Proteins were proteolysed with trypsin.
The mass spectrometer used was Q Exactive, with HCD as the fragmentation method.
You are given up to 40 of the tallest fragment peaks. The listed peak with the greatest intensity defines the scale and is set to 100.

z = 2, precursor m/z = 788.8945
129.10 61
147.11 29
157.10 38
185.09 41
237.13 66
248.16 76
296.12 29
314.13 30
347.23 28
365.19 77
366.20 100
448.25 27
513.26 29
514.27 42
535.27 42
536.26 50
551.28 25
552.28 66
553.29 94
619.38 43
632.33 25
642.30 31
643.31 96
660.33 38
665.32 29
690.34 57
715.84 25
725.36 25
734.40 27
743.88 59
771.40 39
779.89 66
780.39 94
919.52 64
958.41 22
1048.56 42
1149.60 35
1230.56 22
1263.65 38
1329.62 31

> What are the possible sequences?
SPENTEGKDGSKVTK (99%)

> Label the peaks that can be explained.
129.10 → y1-H2O+
147.11 → y1+
157.10 → a2+
185.09 → b2+
248.16 → y2+
296.12 → b3-H2O+
314.13 → b3+
347.23 → y3+
619.38 → y6+
632.33 → y12++
665.32 → b13++
715.84 → b14++
734.40 → y7+
779.89 → parent-H2O++
780.39 → parent-NH3++
919.52 → y9+
958.41 → b9+
1048.56 → y10+
1149.60 → y11+
1230.56 → b12+
1263.65 → y12+
1329.62 → b13+

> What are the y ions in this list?
y1, y2, y3, y6, y7, y9, y10, y11 and y12.

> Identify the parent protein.
High mobility group nucleosome-binding domain-containing protein 3 (HMGN3, Q15651), residues 6 to 20.

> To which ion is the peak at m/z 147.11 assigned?
The peak at m/z 147.11 is y1+: the last residue (K), charge 1+.